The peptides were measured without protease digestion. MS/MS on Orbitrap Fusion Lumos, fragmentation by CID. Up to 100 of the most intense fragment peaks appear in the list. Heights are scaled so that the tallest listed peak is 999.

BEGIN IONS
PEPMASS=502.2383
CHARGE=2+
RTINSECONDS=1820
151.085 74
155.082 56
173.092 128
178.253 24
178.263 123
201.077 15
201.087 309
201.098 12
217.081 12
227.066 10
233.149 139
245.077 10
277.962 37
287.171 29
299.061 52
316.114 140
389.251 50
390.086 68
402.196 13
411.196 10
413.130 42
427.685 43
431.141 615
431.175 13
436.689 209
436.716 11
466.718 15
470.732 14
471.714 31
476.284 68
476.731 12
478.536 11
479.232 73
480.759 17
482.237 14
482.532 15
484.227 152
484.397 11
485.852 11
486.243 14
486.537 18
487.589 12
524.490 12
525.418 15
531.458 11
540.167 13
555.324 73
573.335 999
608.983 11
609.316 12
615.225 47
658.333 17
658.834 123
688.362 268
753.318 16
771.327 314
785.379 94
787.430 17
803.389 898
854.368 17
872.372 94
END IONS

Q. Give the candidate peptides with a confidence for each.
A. AEDDPSRTL
Match confidence: 0.99
Competing matches: none close

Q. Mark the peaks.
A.
  173.092 a2
  201.087 b2
  217.081 int ED-CO
  227.066 int ED-H2O
  233.149 y2
  245.077 int ED
  287.171 y5++
  316.114 b3
  389.251 y3
  402.196 y7++
  413.130 b4-H2O
  427.685 b8-H2O++
  431.141 b4
  436.689 b8++
  466.718 y8++
  476.284 y4
  555.324 y5-H2O
  573.335 y5
  615.225 b6
  688.362 y6
  753.318 b7-H2O
  771.327 b7
  785.379 y7-H2O
  803.389 y7
  854.368 b8-H2O
  872.372 b8

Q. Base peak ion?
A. The m/z 573.335 peak is y5, meaning the last 5 residues (PSRTL), charge 1+.